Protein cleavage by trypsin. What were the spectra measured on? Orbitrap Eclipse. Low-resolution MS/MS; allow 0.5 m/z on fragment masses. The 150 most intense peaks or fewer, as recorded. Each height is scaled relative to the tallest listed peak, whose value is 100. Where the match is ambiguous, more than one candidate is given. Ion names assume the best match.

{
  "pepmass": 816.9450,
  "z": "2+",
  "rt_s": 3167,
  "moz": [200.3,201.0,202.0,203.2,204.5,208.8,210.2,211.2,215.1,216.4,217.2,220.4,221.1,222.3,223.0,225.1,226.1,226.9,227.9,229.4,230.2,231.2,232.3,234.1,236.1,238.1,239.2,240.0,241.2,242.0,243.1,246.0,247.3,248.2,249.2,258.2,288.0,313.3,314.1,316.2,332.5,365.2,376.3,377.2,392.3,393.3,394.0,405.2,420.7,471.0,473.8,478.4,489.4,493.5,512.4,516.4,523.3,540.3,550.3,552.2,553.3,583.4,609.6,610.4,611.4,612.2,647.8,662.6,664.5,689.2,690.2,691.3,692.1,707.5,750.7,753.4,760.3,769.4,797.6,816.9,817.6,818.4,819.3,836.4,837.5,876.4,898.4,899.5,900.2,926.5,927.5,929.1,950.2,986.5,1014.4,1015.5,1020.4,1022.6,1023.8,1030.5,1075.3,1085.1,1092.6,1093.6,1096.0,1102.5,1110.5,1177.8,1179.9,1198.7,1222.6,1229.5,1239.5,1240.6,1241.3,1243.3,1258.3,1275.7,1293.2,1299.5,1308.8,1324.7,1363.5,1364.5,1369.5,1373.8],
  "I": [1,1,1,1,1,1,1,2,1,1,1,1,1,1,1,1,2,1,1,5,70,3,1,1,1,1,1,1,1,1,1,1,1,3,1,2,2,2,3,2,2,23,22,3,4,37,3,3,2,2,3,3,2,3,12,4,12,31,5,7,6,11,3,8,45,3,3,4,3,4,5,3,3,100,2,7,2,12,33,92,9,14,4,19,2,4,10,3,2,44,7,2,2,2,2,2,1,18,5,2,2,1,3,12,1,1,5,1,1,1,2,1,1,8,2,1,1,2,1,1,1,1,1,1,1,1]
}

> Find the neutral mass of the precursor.
Evaluating 2 × (m/z − 1.00728) gives 1631.875 Da.

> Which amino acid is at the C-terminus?
Lysine, written K.

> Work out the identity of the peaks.
| m/z | ion |
|---|---|
| 376.3 | y1 |
| 523.3 | y2 |
| 610.4 | y3 |
| 707.5 | y4 |
| 836.4 | y5 |
| 1022.6 | y6 |
| 1093.6 | y7 |
| 1240.6 | y8 |
| 393.3 | b1 |
| 540.3 | b2 |
| 611.4 | b3 |
| 797.6 | b4 |
| 926.5 | b5 |
| 1110.5 | b7 |
| 1092.6 | b7-H2O |
| 365.2 | a1 |
| 512.4 | a2 |
| 583.4 | a3 |
| 769.4 | a4 |
| 898.4 | a5 |
| 377.2 | y1 isotope |
| 612.2 | b3 isotope |
| 837.5 | y5 isotope |
| 927.5 | b5 isotope |
| 1023.8 | y6 isotope |

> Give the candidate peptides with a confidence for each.
- (+229.16)-YFAWEPSFK(+229.16) | 0.99

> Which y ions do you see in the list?
y1, y2, y3, y4, y5, y6, y7 and y8.